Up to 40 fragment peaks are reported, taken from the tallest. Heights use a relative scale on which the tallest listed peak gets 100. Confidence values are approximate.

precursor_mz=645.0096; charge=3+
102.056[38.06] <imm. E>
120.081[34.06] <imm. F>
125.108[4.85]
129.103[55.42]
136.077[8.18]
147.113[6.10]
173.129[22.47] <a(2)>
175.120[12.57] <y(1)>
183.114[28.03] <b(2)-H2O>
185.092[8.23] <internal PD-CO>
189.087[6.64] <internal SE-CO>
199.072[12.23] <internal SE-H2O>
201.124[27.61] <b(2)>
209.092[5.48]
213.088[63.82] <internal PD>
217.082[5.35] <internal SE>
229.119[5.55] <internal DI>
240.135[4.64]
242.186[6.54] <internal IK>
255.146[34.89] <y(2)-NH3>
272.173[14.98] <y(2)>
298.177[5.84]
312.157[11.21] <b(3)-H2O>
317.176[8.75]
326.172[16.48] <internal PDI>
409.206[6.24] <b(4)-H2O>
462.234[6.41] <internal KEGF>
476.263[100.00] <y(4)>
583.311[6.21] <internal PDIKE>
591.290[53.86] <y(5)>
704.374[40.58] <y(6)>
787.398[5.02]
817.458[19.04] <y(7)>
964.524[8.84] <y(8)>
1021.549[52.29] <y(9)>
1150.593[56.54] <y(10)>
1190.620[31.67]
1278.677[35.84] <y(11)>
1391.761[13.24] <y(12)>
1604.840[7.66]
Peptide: LSEPDIKEGFILDGFPR, probability 0.99
Modifications: none
Precursor mass error: +4.0 ppm
Intensity explained: 84%
Bond coverage: 12 of 16
From protein: Adenylate kinase (adk, A0A0B7GTS1)

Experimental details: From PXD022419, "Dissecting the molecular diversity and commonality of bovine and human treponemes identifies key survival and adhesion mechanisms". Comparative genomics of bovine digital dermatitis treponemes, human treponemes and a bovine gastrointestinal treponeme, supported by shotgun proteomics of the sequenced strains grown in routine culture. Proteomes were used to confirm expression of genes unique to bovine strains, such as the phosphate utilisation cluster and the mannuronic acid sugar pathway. Sample conditions: material: cell pellet. Cleavage enzyme: trypsin. Run on Q Exactive.